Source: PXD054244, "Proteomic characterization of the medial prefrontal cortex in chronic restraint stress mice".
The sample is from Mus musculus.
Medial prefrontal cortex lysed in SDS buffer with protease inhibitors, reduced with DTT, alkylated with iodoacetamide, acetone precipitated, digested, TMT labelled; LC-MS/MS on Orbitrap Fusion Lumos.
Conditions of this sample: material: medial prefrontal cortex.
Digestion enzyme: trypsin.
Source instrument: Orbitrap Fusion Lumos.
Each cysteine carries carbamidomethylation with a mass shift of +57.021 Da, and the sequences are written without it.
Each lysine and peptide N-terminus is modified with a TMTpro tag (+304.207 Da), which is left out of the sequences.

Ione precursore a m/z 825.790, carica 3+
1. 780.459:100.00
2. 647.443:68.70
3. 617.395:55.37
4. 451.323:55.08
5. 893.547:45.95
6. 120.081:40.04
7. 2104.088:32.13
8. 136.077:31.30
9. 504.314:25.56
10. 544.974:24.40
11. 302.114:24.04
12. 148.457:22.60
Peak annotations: y1 +K (451.323); y3 +PV (647.443); b2 +QA (504.314); b3 +L (617.395); b4 +Y (780.459); b5 +L (893.547); immonium F (120.081); immonium Y (136.077)
Possible sequences:
- QALYLMFDTPQESPVK (fairly confident)
Formula: C101[13C]14H181N21[15N]4O32S
Calculated monoisotopic mass: 2474.3376 Da
Matched intensity: 80%
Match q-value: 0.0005
Taxon: Mus musculus
Residues the ladder does not order: Q1-A2, M6-S13, P14-V15